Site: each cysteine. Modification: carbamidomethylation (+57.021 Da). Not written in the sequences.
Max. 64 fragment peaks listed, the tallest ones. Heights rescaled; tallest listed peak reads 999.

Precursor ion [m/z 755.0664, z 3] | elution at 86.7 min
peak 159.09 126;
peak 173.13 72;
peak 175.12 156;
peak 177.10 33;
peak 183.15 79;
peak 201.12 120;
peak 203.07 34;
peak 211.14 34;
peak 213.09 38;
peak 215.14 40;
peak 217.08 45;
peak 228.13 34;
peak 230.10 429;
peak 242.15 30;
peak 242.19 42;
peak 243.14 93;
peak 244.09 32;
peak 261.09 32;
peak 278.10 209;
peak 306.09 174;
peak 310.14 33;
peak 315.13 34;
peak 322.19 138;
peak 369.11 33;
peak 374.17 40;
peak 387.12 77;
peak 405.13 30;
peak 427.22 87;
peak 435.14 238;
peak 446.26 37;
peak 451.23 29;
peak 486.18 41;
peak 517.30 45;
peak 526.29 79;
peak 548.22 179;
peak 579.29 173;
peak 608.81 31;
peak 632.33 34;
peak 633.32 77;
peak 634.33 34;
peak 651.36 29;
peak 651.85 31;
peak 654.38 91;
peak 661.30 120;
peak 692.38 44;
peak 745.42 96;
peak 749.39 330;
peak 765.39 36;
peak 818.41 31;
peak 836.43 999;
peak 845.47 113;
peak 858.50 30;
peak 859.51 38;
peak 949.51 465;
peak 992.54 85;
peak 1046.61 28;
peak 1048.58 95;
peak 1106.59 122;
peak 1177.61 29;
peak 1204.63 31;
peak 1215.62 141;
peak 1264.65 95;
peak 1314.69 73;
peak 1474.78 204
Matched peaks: 173.13 = internal LS-CO, 175.12 = y1, 183.15 = internal PL-CO, 201.12 = internal LS, 211.14 = internal PL, 215.14 = internal EL-CO, 217.08 = internal SE, 242.15 = internal IQ, 242.19 = internal LK, 243.14 = internal EL, 261.09 = internal ME, 278.10 = a2, 306.09 = b2, 322.19 = y2, 374.17 = internal MEL, 427.22 = internal PLSE, 435.14 = b3, 451.23 = y3, 526.29 = internal PLSEV, 548.22 = b4, 579.29 = y4, 661.30 = b5, 692.38 = y5, 749.39 = y6, 818.41 = y7-H2O, 836.43 = y7, 949.51 = y8, 1048.58 = y9, 1177.61 = y10, 1215.62 = b10, 1264.65 = y11, 1314.69 = b11, 1474.78 = y13
Candidate sequences:
1. (+43.01)-MMELLKPLSEVISGIQEFR, 90%
Mods: carbamylation on the N-terminus
Molecular formula: C100H167N25O30S2
Calculated mass: 2262.1752 Da
Error: +1.0 ppm
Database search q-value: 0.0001
Organism: Dreissena polymorpha
Stretches of unproven order: M1-M2, P7-L8

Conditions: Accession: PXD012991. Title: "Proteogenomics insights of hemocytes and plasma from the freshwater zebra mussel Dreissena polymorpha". Origin (species): Dreissena polymorpha. The protein sample was treated with trypsin for digestion. Measurements were performed with Q Exactive as the instrument.